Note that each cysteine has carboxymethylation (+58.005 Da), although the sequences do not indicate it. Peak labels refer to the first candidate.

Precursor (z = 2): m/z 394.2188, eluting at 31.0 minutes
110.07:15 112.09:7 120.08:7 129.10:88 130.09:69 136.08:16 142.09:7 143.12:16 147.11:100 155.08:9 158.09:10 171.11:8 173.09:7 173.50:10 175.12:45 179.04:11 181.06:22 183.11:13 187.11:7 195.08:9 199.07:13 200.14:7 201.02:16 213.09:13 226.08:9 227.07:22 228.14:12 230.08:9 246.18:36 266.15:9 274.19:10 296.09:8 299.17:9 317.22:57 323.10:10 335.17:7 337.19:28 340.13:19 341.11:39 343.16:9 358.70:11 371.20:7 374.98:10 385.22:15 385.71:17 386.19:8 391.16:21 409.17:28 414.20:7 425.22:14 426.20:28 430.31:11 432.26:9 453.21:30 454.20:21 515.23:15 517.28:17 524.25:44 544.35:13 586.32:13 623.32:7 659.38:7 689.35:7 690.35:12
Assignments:
  147.11 y1 +K
  246.18 y2 +V
  317.22 y3 +A
  430.31 y4 +I
  544.35 y5 +N
  659.38 y6 +D
  129.10 y1-H2O
  130.09 y1-NH3
  226.08 b2-H2O
  227.07 b2-NH3
  340.13 b3-H2O
  341.11 b3-NH3
  453.21 b4-H2O
  454.20 b4-NH3
  524.25 b5-H2O
  623.32 b6-H2O
  385.22 p-H2O 2+
  385.71 p-NH3 2+
  143.12 AV-CO internal
  171.11 AV internal
  200.14 NI-CO internal
  228.14 NI internal
  230.08 DN internal
  299.17 NIA internal
  343.16 DNI internal
  414.20 DNIA internal
Leading candidate: QDNIAVK
Reliability: high, 99%
Monoisotopic mass: 786.4236 Da
Precursor error: -0.7 ppm
Share of listed intensity explained: 57%
Protein match: AP-3 complex subunit delta-1 (AP3D1, O14617)
Organism: Homo sapiens
Order not fixed by the main ion series: none

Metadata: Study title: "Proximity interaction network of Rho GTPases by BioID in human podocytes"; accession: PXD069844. The sample derives from Homo sapiens. The digesting enzyme was trypsin. Which instrument? Orbitrap Fusion.